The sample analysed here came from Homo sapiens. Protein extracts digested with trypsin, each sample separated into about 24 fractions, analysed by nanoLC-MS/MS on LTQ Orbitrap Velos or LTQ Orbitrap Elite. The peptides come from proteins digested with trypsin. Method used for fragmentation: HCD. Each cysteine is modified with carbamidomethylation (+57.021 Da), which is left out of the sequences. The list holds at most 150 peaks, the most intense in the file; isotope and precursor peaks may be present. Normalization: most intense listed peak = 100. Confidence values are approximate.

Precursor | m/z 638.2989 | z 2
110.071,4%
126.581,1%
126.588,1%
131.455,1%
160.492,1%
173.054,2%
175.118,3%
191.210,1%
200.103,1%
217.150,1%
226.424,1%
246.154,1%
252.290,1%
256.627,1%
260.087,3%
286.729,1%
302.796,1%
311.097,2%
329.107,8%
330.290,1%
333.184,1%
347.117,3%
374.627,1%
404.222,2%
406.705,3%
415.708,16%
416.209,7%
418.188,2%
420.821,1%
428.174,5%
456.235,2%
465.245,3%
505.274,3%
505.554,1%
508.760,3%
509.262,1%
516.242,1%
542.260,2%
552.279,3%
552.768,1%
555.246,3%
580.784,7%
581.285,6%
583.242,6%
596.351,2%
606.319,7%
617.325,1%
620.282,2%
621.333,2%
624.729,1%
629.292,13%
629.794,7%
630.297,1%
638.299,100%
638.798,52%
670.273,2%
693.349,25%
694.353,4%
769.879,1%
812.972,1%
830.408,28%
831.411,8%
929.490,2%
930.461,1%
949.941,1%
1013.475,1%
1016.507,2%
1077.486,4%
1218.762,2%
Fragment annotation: 175.118 is y1 +R; 246.154 is y2 +A; 333.184 is y3 +S; 404.222 is y4 +A; 505.274 is y5 +T; 606.319 is y6 +T; 693.349 is y7 +S; 830.408 is y8 +H; 415.708 is y8(2+); 929.490 is y9 +V; 465.245 is y9(2+); 1016.507 is y10 +S; 508.760 is y10(2+); 552.279 is y11(2+) +S; 580.784 is y12(2+) +G; 173.054 is b2 +DG; 260.087 is b3 +S; 347.117 is b4 +S; 583.242 is b6 +VH; 670.273 is b7 +S; 406.705 is y8-H2O(2+); 456.235 is y9-H2O(2+); 329.107 is b4-H2O; 428.174 is b5-H2O; 555.246 is a6; 629.292 is p-H2O(2+); 638.299 is p(2+); 110.071 is imm. H; 416.209 is y8(2+) iso1; 509.262 is y10(2+) iso1; 581.285 is y12(2+) iso1; 629.794 is p-H2O(2+) iso1; 630.297 is p-H2O(2+) iso2; 638.798 is p(2+) iso1; 694.353 is y7 iso1; 831.411 is y8 iso1
Peptide candidates:
#1 DGSSVHSTTASAR	99%
Calculated monoisotopic mass: 1274.5851 Da; Precursor error: -1.5 ppm; Share of listed intensity explained: 89%; Cleavages seen: 12 of 12; Taxon: Homo sapiens